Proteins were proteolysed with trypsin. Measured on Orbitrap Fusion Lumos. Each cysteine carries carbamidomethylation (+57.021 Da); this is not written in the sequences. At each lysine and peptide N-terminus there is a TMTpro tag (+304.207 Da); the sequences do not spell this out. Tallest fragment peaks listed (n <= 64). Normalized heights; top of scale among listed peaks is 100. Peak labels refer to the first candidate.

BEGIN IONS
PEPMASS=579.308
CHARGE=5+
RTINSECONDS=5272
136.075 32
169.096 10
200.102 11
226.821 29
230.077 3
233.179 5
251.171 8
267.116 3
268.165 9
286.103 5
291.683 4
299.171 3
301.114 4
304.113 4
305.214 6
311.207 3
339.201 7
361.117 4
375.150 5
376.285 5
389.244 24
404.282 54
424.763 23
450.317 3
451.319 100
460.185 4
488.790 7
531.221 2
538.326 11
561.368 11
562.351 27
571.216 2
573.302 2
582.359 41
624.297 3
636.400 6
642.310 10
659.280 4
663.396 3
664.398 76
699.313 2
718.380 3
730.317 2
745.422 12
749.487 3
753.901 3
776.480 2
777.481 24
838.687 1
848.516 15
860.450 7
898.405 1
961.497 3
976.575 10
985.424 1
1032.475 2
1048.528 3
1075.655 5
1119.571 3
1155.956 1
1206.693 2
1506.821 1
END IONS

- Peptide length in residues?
  21 amino acid residues.

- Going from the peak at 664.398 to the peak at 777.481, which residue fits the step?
  That is a gap of 113.083, so it matches leucine or isoleucine (L/I) (residue mass 113.084).

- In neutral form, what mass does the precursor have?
  M = (m/z − 1.00728) × 5 = 2891.504 Da.

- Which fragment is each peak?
  m/z 451.319: y1
m/z 664.398: b3
m/z 404.282: b1
m/z 582.359: y2
m/z 136.075: imm. Y
m/z 777.481: b4
m/z 848.516: b5
m/z 745.422: y3
m/z 200.102: int(AQ)
m/z 976.575: b6
m/z 169.096: int(AP)
m/z 268.165: int(PAV)
m/z 339.201: int(APAV)
m/z 860.450: y4
m/z 636.400: a3
m/z 305.214: cleaved tag
m/z 376.285: a1
m/z 1075.655: b7
m/z 375.150: int(ASTD)
m/z 286.103: int(STD-H2O)
m/z 361.117: int(MND)
m/z 291.683: y2^2+
m/z 304.113: int(STD)
m/z 301.114: int(NDA)
m/z 460.185: int(VMND)
m/z 1119.571: y7
m/z 1048.528: y6
m/z 961.497: y5
m/z 230.077: int(ND)
m/z 749.487: a4
m/z 299.171: int(AQV)
m/z 573.302: int(PYIAQ)
m/z 1206.693: b8

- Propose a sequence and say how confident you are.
  VPYIAQVMNDAPAVASTDYMK (99%)